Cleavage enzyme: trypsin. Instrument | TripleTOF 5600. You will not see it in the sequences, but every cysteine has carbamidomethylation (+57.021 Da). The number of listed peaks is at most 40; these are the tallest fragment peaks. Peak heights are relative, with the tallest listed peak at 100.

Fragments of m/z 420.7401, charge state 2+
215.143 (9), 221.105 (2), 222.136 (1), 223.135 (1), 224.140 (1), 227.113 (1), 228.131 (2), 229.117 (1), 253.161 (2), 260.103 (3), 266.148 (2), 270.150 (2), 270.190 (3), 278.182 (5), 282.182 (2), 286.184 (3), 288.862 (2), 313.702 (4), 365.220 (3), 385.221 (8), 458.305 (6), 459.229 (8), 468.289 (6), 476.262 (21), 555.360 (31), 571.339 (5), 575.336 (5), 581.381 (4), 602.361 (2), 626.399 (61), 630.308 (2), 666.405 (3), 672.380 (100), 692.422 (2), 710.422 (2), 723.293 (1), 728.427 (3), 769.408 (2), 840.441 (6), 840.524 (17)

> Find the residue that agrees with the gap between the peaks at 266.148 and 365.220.
A residue mass of 99.068, that of valine (V), matches the observed gap of 99.072.

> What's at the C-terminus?
Arginine (R)

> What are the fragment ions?
266.148 → b3
365.220 → b4
385.221 → y7++
459.229 → y4-NH3
476.262 → y4
575.336 → y5
672.380 → y6

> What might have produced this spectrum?
APPVPGFR (95%)